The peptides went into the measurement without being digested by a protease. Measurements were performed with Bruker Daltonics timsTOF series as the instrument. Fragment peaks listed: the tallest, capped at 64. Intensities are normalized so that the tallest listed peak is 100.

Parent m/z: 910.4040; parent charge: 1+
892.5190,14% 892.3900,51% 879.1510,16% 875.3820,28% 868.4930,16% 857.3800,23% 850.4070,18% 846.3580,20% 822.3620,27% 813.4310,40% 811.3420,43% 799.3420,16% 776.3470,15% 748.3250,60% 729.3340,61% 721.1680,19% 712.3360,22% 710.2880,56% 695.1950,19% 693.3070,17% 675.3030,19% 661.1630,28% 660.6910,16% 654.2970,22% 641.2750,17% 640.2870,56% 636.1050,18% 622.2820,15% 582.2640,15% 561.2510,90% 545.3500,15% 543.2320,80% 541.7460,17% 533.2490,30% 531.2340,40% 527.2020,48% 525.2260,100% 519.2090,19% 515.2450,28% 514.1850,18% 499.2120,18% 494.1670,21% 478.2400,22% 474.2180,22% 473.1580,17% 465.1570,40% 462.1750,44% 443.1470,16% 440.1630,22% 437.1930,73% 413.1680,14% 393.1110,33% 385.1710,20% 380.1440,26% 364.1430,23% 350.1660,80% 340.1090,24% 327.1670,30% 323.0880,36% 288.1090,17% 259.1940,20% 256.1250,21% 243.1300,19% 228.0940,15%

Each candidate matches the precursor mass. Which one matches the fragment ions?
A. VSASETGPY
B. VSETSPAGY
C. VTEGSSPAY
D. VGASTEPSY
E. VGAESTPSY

VTEGSSPAY (C). Matched b and y ion counts: 4 for A, 2 for B, 7 for C, 2 for D and 2 for E.

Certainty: 0.99
Matched peaks:
256.1250: int SPA
350.1660: y3
437.1930: y4
474.2180: b5
533.2490: a6
543.2320: b6-H2O
561.2510: b6
640.2870: b7-H2O
710.2880: y7
729.3340: b8
811.3420: y8
892.3900: parent-H2O